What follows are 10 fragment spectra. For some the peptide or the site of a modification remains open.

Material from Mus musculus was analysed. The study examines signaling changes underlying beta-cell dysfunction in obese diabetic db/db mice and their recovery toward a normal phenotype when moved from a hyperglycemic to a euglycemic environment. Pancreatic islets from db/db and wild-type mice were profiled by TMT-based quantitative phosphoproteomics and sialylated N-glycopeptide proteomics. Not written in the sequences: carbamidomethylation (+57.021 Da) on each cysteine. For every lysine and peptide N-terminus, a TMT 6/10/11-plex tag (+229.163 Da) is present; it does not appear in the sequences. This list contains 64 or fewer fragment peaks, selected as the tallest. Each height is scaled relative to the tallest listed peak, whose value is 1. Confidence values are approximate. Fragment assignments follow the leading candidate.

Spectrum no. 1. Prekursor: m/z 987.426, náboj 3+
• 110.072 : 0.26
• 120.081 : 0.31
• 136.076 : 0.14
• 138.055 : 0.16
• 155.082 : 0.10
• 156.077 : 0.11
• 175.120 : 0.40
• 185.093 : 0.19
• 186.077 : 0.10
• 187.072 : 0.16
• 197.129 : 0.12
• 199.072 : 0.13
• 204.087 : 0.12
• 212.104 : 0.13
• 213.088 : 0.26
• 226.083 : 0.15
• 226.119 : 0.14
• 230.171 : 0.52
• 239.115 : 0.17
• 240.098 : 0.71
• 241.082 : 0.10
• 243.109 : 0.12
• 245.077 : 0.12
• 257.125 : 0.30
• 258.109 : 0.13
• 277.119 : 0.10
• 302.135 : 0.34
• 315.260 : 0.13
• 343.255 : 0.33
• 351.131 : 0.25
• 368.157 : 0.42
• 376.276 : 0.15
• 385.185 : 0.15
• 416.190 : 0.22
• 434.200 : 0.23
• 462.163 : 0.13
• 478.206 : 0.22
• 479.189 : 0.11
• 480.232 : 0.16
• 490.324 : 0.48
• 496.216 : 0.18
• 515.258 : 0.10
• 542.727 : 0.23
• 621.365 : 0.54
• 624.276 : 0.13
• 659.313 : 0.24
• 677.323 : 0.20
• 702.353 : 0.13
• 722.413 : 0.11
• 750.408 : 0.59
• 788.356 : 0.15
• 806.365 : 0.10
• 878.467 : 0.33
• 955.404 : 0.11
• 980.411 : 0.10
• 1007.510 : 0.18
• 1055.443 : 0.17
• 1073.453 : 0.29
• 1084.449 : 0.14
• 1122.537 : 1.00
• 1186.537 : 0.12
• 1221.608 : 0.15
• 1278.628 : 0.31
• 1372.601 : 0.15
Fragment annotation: no assignments
Best match: unassigned

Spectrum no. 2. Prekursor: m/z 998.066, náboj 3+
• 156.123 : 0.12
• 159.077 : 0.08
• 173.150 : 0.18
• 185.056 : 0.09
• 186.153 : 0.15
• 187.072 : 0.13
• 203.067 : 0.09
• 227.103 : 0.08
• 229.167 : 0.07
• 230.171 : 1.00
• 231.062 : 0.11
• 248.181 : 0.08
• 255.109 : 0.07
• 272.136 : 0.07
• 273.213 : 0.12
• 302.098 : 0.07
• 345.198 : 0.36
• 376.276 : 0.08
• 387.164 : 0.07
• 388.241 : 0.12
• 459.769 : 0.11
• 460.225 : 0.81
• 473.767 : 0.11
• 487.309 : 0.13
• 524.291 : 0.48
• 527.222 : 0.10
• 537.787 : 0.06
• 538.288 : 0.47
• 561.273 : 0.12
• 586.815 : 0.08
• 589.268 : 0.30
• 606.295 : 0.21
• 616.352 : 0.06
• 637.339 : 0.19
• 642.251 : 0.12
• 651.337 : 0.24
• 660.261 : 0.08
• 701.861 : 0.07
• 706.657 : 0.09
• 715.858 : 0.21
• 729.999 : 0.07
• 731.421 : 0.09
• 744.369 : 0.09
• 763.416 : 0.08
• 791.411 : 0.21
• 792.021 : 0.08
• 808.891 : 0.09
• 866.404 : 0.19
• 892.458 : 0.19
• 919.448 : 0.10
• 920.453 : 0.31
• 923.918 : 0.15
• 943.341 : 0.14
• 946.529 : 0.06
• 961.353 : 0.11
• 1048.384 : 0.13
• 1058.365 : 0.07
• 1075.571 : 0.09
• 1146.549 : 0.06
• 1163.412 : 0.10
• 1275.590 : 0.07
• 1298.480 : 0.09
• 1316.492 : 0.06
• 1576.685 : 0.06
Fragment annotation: no assignments
Best match: unknown

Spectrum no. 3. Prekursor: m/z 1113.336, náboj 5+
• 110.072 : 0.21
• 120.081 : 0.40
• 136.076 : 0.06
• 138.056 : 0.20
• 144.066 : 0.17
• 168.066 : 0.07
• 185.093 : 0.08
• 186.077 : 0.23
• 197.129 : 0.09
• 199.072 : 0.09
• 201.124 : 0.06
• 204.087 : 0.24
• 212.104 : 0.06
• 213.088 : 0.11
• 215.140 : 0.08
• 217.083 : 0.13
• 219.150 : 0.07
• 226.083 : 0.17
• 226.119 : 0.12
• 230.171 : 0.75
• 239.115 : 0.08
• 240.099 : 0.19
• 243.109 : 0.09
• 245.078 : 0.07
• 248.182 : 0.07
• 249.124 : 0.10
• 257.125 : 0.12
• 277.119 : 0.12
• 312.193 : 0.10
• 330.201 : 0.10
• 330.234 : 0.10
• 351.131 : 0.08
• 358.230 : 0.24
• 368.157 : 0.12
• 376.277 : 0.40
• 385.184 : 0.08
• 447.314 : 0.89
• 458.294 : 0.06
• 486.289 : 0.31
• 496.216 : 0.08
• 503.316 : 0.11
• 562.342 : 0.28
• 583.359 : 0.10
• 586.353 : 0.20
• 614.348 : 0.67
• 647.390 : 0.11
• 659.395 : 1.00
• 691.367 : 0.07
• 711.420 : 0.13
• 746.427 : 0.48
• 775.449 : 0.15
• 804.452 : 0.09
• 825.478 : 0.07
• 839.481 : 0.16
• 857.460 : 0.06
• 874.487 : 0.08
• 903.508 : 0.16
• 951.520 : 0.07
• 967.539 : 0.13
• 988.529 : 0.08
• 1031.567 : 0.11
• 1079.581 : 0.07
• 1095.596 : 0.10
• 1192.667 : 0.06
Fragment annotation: no assignments
Best match: no peptide assigned

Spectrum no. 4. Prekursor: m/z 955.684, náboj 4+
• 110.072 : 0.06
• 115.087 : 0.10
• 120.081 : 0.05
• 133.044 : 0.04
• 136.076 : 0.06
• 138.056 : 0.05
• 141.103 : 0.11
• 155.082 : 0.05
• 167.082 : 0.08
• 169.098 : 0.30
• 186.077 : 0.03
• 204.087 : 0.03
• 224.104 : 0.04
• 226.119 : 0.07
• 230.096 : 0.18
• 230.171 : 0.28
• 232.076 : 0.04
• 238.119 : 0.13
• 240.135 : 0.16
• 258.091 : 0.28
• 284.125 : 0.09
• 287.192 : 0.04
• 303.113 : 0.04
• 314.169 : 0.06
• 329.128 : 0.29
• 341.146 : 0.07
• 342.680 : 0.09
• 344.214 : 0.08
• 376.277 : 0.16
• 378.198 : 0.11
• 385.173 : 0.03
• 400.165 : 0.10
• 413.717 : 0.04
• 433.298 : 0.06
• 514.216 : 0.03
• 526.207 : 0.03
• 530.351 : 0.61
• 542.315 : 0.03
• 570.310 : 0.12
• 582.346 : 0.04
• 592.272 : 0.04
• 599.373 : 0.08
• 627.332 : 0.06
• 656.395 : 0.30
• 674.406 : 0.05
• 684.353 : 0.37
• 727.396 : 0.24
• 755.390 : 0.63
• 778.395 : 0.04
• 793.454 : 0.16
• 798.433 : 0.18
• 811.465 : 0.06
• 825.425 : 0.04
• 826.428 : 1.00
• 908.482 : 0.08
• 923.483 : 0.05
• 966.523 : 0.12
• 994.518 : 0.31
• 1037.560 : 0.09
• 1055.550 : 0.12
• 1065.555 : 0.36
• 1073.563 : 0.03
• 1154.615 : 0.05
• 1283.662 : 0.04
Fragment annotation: H immonium (110.072), F immonium (120.081), C(cam) immonium (133.044), int. AP-CO (141.103), int. GP (155.082), int. AP (169.098), int. GPA (226.119), int. PC-CO (230.096), cleaved tag (230.171), int. CA (232.076), int. AAP (240.135), int. PC (258.091), int. GPE (284.125), b1 (287.192), int. CAA (303.113), int. APC (329.128), int. GPEG (341.146), b2 (344.214), y1 (376.277), int. PADT (385.173), int. FDH (400.165), y2 (433.298), int. PADTE (514.216), y3 (530.351), a4 (542.315), b4 (570.310), y4-H3PO4 (599.373), b5 (627.332), y5-H3PO4 (656.395), b6 (684.353), a7 (727.396), b7 (755.390), y6-H3PO4 (793.454), a8 (798.433), b8 (826.428), y7-H3PO4 (908.482), b9 (923.483), a10 (966.523), b10 (994.518), a11 (1037.560), y8-H3PO4 (1055.550), b11 (1065.555), y9-H3PO4 (1154.615), y10-H3PO4 (1283.662)
Best match: GGPEGGAAPAAPCAAGSGPADTEMEEVFDHGS[Phospho]PGK
Confidence: almost certain, 98%
Modified residues: phosphorylation on S32 | Intensity explained: 87% | Backbone bonds with an ion: 13 of 34

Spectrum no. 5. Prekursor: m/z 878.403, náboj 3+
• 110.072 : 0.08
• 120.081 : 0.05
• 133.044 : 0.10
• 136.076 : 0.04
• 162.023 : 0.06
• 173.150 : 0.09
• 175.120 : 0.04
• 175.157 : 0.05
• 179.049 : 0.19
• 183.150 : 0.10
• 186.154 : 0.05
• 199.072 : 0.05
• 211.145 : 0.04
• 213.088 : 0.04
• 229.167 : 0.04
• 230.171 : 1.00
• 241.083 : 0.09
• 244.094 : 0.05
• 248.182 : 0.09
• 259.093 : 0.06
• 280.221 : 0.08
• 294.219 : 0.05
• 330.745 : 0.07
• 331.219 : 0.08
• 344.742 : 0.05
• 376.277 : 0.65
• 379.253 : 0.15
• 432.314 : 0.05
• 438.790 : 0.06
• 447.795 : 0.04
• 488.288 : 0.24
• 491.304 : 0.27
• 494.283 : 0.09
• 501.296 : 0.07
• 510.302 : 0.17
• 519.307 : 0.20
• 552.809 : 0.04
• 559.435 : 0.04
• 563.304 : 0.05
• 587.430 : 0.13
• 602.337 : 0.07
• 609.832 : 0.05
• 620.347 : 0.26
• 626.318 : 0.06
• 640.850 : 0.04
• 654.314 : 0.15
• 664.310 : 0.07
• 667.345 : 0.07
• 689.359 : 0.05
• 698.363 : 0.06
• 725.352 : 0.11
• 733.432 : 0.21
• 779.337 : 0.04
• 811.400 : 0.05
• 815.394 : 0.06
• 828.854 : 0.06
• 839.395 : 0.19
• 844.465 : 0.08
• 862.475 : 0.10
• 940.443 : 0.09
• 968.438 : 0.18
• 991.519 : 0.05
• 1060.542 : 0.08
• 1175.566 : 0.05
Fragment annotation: F immonium (120.081), cleaved tag (230.171), b1++ (294.219), b2++ (344.742), y1 (376.277), b3-H3PO4++ (379.253), y2 (491.304), b5-H3PO4++ (510.302), a1 (559.435), b1 (587.430), y3-H2O (602.337), y3 (620.347), b8-H3PO4++ (689.359), y4 (733.432), y5-H2O (844.465), y5 (862.475), y6 (991.519), y7-H3PO4 (1060.542), y8-H3PO4 (1175.566)
Best match: KTS[Phospho]FDENDS[Phospho]EELEDK
Confidence: highly likely, 95%
Modified residues: phosphorylation on S3 and phosphorylation on S9 | Intensity explained: 49% | Backbone bonds with an ion: 8 of 14

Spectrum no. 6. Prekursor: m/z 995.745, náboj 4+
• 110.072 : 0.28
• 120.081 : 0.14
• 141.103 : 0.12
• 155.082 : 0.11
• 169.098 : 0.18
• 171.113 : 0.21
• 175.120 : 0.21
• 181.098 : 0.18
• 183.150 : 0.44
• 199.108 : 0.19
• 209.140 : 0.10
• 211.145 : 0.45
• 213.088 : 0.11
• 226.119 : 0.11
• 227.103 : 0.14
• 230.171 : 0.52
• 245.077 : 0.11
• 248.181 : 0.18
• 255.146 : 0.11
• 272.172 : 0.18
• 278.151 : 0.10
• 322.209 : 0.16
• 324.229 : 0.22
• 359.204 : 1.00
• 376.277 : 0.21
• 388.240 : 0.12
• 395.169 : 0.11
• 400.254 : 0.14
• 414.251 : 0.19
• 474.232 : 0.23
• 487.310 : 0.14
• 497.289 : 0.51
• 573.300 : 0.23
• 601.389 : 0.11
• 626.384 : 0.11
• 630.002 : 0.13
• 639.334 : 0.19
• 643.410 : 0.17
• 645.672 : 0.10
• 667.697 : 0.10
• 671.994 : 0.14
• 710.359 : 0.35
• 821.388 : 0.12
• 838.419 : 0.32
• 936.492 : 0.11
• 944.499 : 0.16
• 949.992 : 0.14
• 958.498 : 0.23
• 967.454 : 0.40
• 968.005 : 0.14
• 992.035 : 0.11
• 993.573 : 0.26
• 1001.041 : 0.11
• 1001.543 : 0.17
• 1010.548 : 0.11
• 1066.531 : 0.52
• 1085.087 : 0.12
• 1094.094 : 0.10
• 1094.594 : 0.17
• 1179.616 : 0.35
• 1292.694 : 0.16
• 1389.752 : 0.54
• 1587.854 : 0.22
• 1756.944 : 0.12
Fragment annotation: H immonium (110.072), int. PA-CO (141.103), int. GP (155.082), int. PA (169.098), int. AV (171.113), y1 (175.120), int. PT-H2O (181.098), int. LP-CO (183.150), int. PT (199.108), int. LP (211.145), int. PE (227.103), cleaved tag (230.171), y2-NH3 (255.146), y2 (272.172), y5-H2O++ (278.151), b4++ (322.209), int. PLL (324.229), y3 (359.204), b2 (388.240), int. EQH (395.169), b6++ (414.251), y4 (474.232), b3 (487.310), b8-H3PO4++ (497.289), y5 (573.300), b4-NH3 (626.384), b4 (643.410), y6 (710.359), y7-NH3 (821.388), y7 (838.419), y8 (967.454), b8-H3PO4 (993.573), y9 (1066.531), y10 (1179.616), y11 (1292.694), y12 (1389.752), y14 (1587.854)
Best match: SAVRPSPS[Phospho]PERS[Phospho]STGPELPAPTPLLVEQHVDSPR
Confidence: less likely, 25%
Not ruled out: SAVRPSPS[Phospho]PERSS[Phospho]TGPELPAPTPLLVEQHVDSPR (less likely, 25%); SAVRPSPS[Phospho]PERSST[Phospho]GPELPAPTPLLVEQHVDSPR (less likely, 15%); SAVRPSPS[Phospho]PERSSTGPELPAPT[Phospho]PLLVEQHVDSPR (less likely, 10%)

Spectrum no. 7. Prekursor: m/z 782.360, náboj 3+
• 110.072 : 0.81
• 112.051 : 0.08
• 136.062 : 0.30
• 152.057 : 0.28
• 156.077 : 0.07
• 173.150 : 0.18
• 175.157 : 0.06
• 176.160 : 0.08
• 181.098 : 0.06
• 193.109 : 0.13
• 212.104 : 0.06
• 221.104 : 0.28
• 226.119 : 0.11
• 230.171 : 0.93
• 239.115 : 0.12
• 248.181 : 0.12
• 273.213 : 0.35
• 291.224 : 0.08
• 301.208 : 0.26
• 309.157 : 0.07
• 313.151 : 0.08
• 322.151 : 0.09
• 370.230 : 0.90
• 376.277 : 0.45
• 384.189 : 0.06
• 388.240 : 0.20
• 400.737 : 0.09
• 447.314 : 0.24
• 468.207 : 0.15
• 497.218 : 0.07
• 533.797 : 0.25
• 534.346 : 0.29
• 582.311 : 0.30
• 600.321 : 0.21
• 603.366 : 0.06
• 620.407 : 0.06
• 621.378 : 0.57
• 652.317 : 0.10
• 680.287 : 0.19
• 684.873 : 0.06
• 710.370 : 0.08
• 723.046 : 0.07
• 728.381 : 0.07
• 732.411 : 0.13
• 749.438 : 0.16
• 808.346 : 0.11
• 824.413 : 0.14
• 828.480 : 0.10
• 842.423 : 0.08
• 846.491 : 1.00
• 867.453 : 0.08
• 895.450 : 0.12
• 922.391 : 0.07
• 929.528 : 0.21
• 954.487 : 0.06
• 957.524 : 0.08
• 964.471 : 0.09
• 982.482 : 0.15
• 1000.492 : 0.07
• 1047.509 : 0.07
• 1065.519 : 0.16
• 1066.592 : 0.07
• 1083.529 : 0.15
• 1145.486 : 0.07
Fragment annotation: H immonium (110.072), int. TH-H2O (221.104), int. PQ (226.119), cleaved tag (230.171), int. TH (239.115), a1 (273.213), b1 (301.208), int. PQS (313.151), b2-H3PO4 (370.230), y1 (376.277), y2 (447.314), b2 (468.207), y8-H3PO4++ (533.797), y3 (534.346), b4-H3PO4 (582.311), y4-H2O (603.366), y4 (621.378), b4 (680.287), b5-H3PO4 (710.370), y5-NH3 (732.411), y5 (749.438), b5 (808.346), b6-H3PO4 (824.413), y6-H2O (828.480), y6 (846.491), b7-H3PO4 (895.450), b6 (922.391), y7-H3PO4 (929.528), b8-H3PO4 (982.482), y8-H3PO4 (1066.592), b9-H3PO4 (1083.529)
Best match: AS[Phospho]PDQNASTHT[Phospho]PQSSAK
Confidence: almost certain, 99%
Modified residues: phosphorylation on S2 and phosphorylation on T11 | Intensity explained: 72% | Backbone bonds with an ion: 11 of 16

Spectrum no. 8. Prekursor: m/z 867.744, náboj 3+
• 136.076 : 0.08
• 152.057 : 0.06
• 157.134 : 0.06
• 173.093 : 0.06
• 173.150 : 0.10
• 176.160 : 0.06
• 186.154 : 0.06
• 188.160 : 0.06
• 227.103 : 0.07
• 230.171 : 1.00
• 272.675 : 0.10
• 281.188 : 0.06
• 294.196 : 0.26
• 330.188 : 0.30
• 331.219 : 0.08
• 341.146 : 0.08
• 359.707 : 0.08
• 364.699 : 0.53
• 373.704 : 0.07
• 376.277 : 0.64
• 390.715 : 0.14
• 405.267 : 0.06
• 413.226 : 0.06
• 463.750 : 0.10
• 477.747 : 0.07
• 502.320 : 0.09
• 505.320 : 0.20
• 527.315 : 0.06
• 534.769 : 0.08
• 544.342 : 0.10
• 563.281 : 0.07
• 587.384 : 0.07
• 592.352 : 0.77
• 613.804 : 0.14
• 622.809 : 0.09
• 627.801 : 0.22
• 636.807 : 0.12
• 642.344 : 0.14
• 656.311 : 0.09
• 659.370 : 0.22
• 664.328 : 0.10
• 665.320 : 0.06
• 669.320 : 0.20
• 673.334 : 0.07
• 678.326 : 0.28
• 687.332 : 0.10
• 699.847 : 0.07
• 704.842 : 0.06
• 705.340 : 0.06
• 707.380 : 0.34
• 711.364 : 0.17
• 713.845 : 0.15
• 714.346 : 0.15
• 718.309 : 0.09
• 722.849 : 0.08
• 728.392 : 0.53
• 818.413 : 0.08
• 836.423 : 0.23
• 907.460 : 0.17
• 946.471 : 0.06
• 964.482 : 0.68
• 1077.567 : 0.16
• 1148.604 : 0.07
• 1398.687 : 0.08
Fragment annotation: int. TA (173.093), int. PE (227.103), cleaved tag (230.171), b3++ (272.675), b4++ (330.188), b1 (331.219), int. PEN (341.146), b5-H3PO4++ (364.699), y1 (376.277), b6-H3PO4++ (413.226), b7-H3PO4++ (477.747), y2 (505.320), b3-NH3 (527.315), b8-H3PO4++ (534.769), b3 (544.342), b9-H3PO4++ (563.281), y3 (592.352), b10-H3PO4++ (627.801), b4-NH3 (642.344), b4 (659.370), b11-H3PO4++ (678.326), y4 (707.380), b12-H3PO4++ (713.845), b12-H3PO4++ iso1 (714.346), b11-H2O++ (718.309), b5-H3PO4 (728.392), y5-H2O (818.413), y5 (836.423), y6 (907.460), y7-H2O (946.471), y7 (964.482), y8 (1077.567), y9 (1148.604)
Best match: TGRDS[Phospho]PENGETAIGAEDSEK
Confidence: almost certain, 99%
Modified residues: phosphorylation on S5 | Intensity explained: 73% | Backbone bonds with an ion: 12 of 19

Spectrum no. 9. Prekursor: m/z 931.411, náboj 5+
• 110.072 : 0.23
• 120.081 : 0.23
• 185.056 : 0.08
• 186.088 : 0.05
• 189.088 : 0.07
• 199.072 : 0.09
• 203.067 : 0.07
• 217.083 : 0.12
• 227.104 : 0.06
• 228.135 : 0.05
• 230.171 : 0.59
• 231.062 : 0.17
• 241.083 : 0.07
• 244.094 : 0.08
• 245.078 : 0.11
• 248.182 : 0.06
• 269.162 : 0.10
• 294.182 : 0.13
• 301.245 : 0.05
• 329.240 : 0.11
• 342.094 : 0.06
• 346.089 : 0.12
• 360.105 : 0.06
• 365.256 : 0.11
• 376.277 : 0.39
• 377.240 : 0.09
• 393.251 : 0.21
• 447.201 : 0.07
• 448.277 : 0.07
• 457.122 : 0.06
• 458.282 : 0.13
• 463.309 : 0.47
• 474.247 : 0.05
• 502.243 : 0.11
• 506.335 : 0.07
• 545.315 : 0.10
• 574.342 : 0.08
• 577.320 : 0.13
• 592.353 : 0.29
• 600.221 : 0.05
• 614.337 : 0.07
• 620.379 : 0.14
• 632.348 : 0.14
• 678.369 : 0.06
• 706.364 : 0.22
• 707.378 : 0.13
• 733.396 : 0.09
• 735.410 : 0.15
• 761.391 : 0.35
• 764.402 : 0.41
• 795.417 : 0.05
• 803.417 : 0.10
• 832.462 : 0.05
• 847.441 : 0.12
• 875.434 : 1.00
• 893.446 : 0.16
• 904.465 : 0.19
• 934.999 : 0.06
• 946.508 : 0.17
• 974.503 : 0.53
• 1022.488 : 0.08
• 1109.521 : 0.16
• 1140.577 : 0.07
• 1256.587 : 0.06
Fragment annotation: no assignments
Best match: no confident match

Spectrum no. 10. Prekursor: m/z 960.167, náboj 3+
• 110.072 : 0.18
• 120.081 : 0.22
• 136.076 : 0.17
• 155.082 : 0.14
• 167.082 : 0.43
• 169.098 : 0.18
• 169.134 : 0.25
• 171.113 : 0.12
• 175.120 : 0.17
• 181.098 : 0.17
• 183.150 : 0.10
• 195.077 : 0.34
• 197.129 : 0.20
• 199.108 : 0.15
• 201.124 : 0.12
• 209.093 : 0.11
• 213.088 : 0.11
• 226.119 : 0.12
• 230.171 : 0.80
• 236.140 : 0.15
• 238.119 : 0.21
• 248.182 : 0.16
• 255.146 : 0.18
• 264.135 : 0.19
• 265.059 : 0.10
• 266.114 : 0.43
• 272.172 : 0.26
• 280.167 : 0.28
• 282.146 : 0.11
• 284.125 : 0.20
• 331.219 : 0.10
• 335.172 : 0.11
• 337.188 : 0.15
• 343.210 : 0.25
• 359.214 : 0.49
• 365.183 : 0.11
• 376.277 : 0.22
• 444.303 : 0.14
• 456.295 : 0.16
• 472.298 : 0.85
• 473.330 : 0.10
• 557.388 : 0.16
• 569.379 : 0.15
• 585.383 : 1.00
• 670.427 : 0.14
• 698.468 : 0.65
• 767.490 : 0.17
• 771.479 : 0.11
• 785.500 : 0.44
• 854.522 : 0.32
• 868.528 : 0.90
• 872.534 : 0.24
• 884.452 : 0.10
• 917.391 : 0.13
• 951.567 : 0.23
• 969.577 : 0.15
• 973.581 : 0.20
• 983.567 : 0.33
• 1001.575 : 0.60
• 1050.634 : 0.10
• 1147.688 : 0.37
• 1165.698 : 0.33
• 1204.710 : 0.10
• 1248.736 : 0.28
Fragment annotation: int. PA (169.098), int. PV-CO (169.134), int. AV (171.113), y1 (175.120), int. TP-H2O (181.098), int. PV (197.129), int. TP (199.108), int. LS (201.124), cleaved tag (230.171), y2-NH3 (255.146), int. PS[Phospho] (265.059), y2 (272.172), a1 (331.219), y3 (343.210), b1 (359.214), a2 (444.303), y4 (456.295), b2 (472.298), a3 (557.388), y5 (569.379), b3 (585.383), y6 (670.427), b4 (698.468), b5-H2O (767.490), y7 (771.479), b5 (785.500), b6-H2O (854.522), y8 (868.528), b6 (872.534), y9-H3PO4 (951.567), a7 (973.581), b7-H2O (983.567), b7 (1001.575), y10-H3PO4 (1050.634), y11-H3PO4 (1147.688), y12-H3PO4 (1248.736)
Best match: ELILSSEPS[Phospho]PAVTPVT[Phospho]PTTLIAPR
Confidence: about even, 60%
Not ruled out: ELILSSEPS[Phospho]PAVT[Phospho]PVTPTTLIAPR (less likely, 35%)